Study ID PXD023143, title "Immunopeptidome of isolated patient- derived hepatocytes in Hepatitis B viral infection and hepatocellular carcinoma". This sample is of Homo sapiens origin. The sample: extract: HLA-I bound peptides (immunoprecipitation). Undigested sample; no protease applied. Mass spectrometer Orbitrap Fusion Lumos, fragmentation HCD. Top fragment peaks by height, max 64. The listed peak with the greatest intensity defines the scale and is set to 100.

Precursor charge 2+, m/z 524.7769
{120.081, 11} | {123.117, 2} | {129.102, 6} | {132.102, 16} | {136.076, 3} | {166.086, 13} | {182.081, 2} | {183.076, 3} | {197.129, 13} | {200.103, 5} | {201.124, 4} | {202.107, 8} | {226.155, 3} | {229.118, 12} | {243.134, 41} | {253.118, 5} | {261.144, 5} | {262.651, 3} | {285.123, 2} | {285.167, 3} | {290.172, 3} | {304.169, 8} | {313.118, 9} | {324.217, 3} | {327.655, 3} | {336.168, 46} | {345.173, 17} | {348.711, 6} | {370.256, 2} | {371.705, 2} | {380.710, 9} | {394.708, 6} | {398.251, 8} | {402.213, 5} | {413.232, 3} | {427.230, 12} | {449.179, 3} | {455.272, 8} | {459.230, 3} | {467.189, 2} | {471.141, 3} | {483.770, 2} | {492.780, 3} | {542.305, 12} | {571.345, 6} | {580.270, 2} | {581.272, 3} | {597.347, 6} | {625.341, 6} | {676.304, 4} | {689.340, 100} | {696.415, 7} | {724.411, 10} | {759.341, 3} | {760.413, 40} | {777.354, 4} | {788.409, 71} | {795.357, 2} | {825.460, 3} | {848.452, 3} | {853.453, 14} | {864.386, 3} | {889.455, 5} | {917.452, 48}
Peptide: RQLGSM[Oxidation]VEI
Match probability: 99%
Molecular formula: C43H77N13O15S; Precursor error: +0.9 ppm; Explained intensity: 71%; Backbone bonds with an ion: 7 of 8; Protein: E3 ubiquitin-protein ligase TRIM39 (TRIM39, Q9HCM9); Position in protein: 82-90; Observed mass: 1047.539 Da
What each peak is:
132.102	y1
201.124	int. VE-CO
229.118	int. VE
243.134	y2-H2O
261.144	y2
262.651	b5-H2O++
285.167	b2
336.168	b6-H2O++
345.173	b6++
370.256	a3
394.708	b7++
398.251	b3
455.272	b4
459.230	b8++
492.780	p-CH4SO++
542.305	b5
625.341	b6-CH4SO
689.340	b6
724.411	b7-CH4SO
760.413	a7
788.409	b7
853.453	b8-CH4SO
889.455	a8
917.452	b8